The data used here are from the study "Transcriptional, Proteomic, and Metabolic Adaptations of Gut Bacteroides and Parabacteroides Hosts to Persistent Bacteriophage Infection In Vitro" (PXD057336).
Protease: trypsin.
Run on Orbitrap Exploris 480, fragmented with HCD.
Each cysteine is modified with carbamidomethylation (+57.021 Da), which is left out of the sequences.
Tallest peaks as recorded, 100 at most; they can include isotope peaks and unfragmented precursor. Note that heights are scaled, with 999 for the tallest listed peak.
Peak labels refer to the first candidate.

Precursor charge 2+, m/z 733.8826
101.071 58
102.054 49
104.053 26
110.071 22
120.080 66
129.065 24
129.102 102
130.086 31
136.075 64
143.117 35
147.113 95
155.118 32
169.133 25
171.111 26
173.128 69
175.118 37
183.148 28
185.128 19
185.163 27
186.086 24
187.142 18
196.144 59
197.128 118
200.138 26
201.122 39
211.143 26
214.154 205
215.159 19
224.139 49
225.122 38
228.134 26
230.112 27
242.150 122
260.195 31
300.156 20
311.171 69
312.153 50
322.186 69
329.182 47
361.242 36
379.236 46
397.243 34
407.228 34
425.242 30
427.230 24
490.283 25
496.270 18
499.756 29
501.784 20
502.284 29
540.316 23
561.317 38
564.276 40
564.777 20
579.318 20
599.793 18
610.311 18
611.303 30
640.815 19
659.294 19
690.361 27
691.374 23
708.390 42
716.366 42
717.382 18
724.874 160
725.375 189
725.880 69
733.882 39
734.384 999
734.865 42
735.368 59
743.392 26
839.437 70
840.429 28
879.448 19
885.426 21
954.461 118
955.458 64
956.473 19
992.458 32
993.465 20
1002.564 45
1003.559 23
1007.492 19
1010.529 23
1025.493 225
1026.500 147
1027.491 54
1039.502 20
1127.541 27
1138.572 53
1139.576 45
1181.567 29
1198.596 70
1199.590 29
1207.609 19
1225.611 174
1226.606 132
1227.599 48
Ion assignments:
mz,ion
147.113,y1
260.195,y2
361.242,y3
490.283,y4
561.317,y5
708.390,y6
839.437,y7
954.461,y8
1025.493,y9
1138.572,y10
1225.611,y11
242.150,b2
329.182,b3
129.102,y1-H2O
130.086,y1-NH3
691.374,y6-NH3
1007.492,y9-H2O
1207.609,y11-H2O
224.139,b2-H2O
225.122,b2-NH3
311.171,b3-H2O
312.153,b3-NH3
425.242,b4-NH3
496.270,b5-NH3
610.311,b6-H2O
611.303,b6-NH3
101.071,a1
214.154,a2
724.874,p-H2O^2+
725.375,p-NH3^2+
733.882,p^2+
173.128,int LS-CO
185.128,int IA
201.122,int LS
300.156,int IAD
102.054,imm. E
104.053,imm. M
120.080,imm. F
215.159,a2 M+1
725.880,p-NH3^2+ M+1
955.458,y8 M+1
1026.500,y9 M+1
1139.576,y10 M+1
1226.606,y11 M+1
1227.599,y11 M+2
Assignment: QLSIADMFAETIK (0.99)
Modified residues: none
Elemental formula: C65H107N15O21S
Calculated monoisotopic mass: 1465.7487 Da
Backbone bonds with an ion: 11 of 12
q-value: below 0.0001
Residues the ladder does not order: Q1-L2